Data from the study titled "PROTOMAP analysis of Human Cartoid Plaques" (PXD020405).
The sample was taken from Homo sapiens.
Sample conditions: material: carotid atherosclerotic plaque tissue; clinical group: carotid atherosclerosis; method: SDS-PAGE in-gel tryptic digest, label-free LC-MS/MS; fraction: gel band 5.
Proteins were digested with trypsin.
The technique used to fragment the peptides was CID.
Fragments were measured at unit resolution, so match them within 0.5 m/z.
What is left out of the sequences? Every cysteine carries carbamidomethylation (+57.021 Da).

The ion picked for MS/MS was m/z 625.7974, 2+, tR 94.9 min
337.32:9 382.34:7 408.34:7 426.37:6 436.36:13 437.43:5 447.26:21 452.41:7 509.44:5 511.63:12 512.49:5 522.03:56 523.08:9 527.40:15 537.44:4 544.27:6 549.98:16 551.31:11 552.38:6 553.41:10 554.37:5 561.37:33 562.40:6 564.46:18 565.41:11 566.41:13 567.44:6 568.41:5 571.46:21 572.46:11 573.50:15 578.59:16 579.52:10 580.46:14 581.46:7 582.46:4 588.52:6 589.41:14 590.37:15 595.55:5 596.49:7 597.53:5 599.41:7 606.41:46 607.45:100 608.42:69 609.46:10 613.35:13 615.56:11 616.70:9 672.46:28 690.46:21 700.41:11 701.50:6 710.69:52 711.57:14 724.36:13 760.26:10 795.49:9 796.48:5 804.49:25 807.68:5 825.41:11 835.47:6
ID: AIQLTYNPDES (likely, 70%)
Labelled peaks:
- b4-18, 408.34
- b4, 426.37
- y4, 447.26
- b5-18, 509.44
- b5, 527.40
- y5-17, 544.27
- y5, 561.37
- y5 13C, 562.40
- b6-18, 672.46
- b6, 690.46
- y6, 724.36
- b7, 804.49
- y7, 825.41